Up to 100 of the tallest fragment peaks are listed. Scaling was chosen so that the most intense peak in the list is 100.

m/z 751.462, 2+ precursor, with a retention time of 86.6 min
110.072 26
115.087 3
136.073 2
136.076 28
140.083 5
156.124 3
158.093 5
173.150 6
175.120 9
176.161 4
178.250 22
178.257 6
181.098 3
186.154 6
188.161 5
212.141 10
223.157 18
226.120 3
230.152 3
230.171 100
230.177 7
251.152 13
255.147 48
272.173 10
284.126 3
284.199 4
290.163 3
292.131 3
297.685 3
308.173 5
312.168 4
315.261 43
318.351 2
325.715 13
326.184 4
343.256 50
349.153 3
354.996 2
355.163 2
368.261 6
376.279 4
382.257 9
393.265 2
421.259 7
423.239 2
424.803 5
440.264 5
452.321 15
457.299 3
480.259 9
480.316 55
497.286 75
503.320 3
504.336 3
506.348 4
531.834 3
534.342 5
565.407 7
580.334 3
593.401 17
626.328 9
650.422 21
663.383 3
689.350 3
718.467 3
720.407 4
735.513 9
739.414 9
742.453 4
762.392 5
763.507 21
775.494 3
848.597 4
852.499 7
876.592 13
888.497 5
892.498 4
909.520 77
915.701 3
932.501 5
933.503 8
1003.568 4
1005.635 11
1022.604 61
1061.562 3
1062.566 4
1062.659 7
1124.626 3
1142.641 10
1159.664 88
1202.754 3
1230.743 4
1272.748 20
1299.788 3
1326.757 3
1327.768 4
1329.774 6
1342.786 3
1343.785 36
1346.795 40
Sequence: (+229.16)-IHIGLIEGPAPR (very strong)
Share of listed intensity explained: 72% | Backbone bonds with an ion: 10 of 11 | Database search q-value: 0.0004 | Protein: Transcriptional regulator, LysR family (Dhaf_0263, B8G0R2)
Labelled peaks: 230.171 -> intact tag, 1159.664 -> y11+, 909.520 -> y9+, 497.286 -> y5+, 1022.604 -> y10+, 480.316 -> b2+, 343.256 -> b1+, 255.147 -> y2-NH3+, 315.261 -> a1+, 110.072 -> immonium H, 763.507 -> b5+, 650.422 -> b4+, 223.157 -> internal HI-CO, 593.401 -> b3+, 452.321 -> a2+, 251.152 -> internal HI, 876.592 -> b6+, 1005.635 -> b7+, 1142.641 -> y11-NH3+, 272.173 -> y2+, 739.414 -> y7+, 175.120 -> y1+, 480.259 -> y5-NH3+, 735.513 -> a5+, 626.328 -> y6+, 421.259 -> internal HIGL, 1062.659 -> b8+, 852.499 -> y8+, 565.407 -> a3+, 308.173 -> internal HIG, 158.093 -> y1-NH3+, 440.264 -> y4+, 742.453 -> parent-H2O++, 1230.743 -> b10+, 892.498 -> y9-NH3+, 848.597 -> a6+, 284.199 -> internal IGL, 326.184 -> y3-NH3+, 531.834 -> b8++, 1202.754 -> a10+, 226.120 -> internal GPA, 580.334 -> y11++, 503.320 -> b7++, 284.126 -> internal EGP, 355.163 -> internal EGPA, 423.239 -> y4-NH3+

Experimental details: In terms of species, the sample is from Desulfitobacterium hafniense DCB-2. Recorded for this sample: strain: DCB-2; material: cells; extract: OFF-Gel peptide fraction; fraction: 09. Proteins were proteolysed with trypsin. Fragmentation: HCD; instrument: Orbitrap Fusion Lumos.